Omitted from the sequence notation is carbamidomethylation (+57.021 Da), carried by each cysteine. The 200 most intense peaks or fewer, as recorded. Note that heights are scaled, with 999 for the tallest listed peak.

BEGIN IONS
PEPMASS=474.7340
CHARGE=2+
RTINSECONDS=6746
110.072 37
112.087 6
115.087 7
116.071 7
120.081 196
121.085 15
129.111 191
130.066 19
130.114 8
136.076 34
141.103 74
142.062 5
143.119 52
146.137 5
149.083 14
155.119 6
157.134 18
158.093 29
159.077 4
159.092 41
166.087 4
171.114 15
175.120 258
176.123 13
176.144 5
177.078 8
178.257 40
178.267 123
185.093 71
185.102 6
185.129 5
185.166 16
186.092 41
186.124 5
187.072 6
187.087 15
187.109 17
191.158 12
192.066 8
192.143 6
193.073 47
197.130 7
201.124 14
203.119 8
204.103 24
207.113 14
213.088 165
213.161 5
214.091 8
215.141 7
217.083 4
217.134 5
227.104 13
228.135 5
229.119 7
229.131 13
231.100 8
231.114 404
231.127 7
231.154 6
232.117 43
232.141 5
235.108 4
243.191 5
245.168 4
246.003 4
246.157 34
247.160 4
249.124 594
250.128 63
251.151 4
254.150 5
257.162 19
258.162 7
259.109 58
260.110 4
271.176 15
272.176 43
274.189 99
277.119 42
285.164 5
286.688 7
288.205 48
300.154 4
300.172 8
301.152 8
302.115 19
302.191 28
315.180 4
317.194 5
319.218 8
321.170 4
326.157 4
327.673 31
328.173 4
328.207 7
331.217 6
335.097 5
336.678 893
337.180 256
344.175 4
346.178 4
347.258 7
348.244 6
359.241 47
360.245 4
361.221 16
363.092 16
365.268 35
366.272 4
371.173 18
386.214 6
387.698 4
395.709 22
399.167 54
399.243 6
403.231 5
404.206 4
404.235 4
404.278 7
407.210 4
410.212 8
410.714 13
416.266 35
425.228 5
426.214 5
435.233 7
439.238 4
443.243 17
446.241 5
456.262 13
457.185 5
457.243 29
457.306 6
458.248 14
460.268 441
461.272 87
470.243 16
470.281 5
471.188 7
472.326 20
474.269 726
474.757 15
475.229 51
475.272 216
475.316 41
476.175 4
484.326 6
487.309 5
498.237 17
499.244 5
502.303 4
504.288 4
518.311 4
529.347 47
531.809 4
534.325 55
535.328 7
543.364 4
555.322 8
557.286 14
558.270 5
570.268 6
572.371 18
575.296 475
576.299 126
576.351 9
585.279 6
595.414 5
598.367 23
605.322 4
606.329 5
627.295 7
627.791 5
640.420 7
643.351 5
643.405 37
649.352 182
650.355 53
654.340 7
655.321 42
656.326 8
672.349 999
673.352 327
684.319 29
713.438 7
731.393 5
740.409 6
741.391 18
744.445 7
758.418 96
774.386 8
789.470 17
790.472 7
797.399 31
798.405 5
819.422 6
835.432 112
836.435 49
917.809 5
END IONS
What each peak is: 175.12 -> y1+, 274.19 -> y2+, 460.27 -> y3+, 575.30 -> y4+, 672.35 -> y5+, 336.68 -> y5++, 819.42 -> y6+, 410.21 -> y6++, 277.12 -> b2+, 158.09 -> y1-NH3+, 257.16 -> y2-NH3+, 443.24 -> y3-NH3+, 557.29 -> y4-H2O+, 558.27 -> y4-NH3+, 654.34 -> y5-H2O+, 655.32 -> y5-NH3+, 327.67 -> y5-H2O++, 259.11 -> b2-H2O+, 471.19 -> b4-H2O+, 249.12 -> a2+, 346.18 -> a3+, 185.09 -> int. PD-CO, 213.09 -> int. PD, 302.12 -> int. DW, 399.17 -> int. PDW, 498.24 -> int. PDWV, 112.09 -> imm R-NH3, 120.08 -> imm F, 159.09 -> imm W, 121.09 -> imm F isotope, 176.12 -> y1+ isotope, 214.09 -> int. PD isotope, 250.13 -> a2+ isotope, 260.11 -> b2-H2O+ isotope, 328.17 -> y5-H2O++ isotope, 337.18 -> y5++ isotope, 461.27 -> y3+ isotope, 499.24 -> int. PDWV isotope, 576.30 -> y4+ isotope, 656.33 -> y5-NH3+ isotope, 673.35 -> y5+ isotope
Best hit: EFPDWVR
Confidence in the match: 99%
Modifications: none
Chemical formula: C45H61N11O12
Share of listed intensity explained: 57%
Bonds covered: 6 of 6
Source protein: tRNA uridine(34) hydroxylase (trhO, Q2K443)
Residues: 163-169
Neutral mass: 947.453 Da

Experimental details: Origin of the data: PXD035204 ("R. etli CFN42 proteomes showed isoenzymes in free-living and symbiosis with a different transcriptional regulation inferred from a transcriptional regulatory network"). Species: Rhizobium etli CFN 42. Conditions of this sample: strain: CFN42; material: bacteroids from root nodules; setting: symbiosis with Phaseolus vulgaris; time: 18 days post-inoculation. The proteins had been digested by trypsin. Acquisition details: instrument LTQ, fragmentation HCD.